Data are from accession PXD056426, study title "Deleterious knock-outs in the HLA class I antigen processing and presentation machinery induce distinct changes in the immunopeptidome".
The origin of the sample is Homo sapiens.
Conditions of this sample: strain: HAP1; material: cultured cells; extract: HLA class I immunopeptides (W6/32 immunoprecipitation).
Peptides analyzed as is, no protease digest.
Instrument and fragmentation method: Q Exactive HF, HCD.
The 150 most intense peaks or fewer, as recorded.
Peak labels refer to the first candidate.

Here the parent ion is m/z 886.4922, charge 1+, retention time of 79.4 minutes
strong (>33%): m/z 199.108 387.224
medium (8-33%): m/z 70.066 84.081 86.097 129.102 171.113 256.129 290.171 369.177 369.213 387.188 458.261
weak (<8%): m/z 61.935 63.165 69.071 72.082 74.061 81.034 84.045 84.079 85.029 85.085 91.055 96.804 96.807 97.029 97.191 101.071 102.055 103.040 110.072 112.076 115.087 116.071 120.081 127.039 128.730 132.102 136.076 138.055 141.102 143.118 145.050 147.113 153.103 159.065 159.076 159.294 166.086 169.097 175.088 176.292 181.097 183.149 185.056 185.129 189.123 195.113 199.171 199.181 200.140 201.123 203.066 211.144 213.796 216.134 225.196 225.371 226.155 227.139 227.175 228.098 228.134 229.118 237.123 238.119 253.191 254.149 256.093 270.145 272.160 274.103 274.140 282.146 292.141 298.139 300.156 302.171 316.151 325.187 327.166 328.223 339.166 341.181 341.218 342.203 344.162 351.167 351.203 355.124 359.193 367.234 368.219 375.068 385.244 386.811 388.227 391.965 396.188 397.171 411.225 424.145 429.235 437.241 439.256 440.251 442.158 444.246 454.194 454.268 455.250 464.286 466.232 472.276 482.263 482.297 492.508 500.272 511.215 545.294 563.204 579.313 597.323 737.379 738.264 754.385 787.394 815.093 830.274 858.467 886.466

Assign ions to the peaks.
- 132.102: y1
- 189.123: y2
- 290.171: y3
- 387.224: y4
- 458.261: y5
- 545.294: y6
- 227.175: b2
- 342.203: b3
- 429.235: b4
- 500.272: b5
- 597.323: b6
- 171.113: y2-18
- 272.160: y3-18
- 369.213: y4-18
- 440.251: y5-18
- 411.225: b4-18
- 482.263: b5-18
- 579.313: b6-18
- 737.379: b8-18
- 199.181: a2
- 472.276: a5
- 141.102: int AP-28
- 159.076: int SA
- 169.097: int AP
- 181.097: int PT-18
- 185.056: int DS-18
- 199.108: int PT
- 201.123: int LD-28
- 203.066: int DS
- 229.118: int LD
- 238.119: int SAP-18
- 256.093: int DSA-18
- 256.129: int SAP
- 270.145: int APT
- 274.103: int DSA
- 298.139: int LDS-18
- 316.151: int LDS
- 327.166: int APTG
- 387.188: int LDSA
- 70.066: imm. P
- 74.061: imm. T
- 86.097: imm. L/I
- 388.227: y4 isotope

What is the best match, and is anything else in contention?
ILDSAPTGI - firm, 99%

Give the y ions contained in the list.
y1, y2, y3, y4, y5 and y6.

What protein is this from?
E3 ubiquitin-protein ligase MIB1 (MIB1, Q86YT6), residues 70 to 78.

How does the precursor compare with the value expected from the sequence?
theoretical_mz=886.4880; error=+4.7 ppm.

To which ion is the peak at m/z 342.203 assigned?
m/z 342.203 represents b3, namely the first 3 residues (ILD), charge 1+.